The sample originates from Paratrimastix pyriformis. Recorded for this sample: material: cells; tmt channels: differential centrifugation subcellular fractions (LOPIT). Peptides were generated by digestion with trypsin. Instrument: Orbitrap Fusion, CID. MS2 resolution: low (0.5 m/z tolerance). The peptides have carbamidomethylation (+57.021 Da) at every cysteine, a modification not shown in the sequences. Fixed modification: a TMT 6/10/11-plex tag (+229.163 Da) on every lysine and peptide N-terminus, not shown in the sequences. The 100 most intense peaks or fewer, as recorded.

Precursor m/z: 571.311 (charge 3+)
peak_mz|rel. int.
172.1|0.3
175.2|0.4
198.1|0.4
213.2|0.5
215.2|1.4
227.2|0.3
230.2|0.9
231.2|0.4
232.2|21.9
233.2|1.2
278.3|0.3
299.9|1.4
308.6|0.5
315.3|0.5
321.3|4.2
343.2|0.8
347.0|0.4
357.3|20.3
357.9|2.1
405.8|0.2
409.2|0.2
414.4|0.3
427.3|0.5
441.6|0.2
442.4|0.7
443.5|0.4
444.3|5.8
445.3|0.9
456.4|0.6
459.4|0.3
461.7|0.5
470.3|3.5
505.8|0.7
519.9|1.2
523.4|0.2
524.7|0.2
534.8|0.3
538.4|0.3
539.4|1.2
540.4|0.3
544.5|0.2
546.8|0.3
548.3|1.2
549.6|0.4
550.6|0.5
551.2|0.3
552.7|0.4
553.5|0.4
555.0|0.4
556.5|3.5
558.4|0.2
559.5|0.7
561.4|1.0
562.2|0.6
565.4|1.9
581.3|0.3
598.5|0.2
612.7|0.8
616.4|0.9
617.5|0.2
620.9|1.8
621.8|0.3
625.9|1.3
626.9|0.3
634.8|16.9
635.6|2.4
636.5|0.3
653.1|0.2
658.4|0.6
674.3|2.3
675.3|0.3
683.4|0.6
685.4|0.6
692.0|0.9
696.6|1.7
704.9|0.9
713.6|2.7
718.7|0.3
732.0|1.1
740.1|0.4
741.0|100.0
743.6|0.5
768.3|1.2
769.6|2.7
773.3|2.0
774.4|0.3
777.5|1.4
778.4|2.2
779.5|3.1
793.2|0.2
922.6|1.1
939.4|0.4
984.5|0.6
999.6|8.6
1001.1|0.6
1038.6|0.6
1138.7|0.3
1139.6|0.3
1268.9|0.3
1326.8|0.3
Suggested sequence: IVRDPEVTEPDGR
Reliability: firm, 99%
PTMs: only the fixed ones
Bond coverage: 6 of 12
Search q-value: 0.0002
Source protein: RNA-binding protein 28 (PAPYR_408, A0ABQ8UX37)
Taxon: Paratrimastix pyriformis
Neutral mass: 1710.911 Da
Order taken from the database: I1-D4, P5-E6, T8-E9, P10-D11
Peaks accounted for:
232.2  y2
357.3  b4²⁺
444.3  y4
445.3  y4 M+1
470.3  b6²⁺
634.8  b9²⁺
674.3  y6
675.3  y6 M+1
713.6  b4
741.0  b11²⁺
769.6  b12²⁺
773.3  y7
774.4  y7 M+1
999.6  y9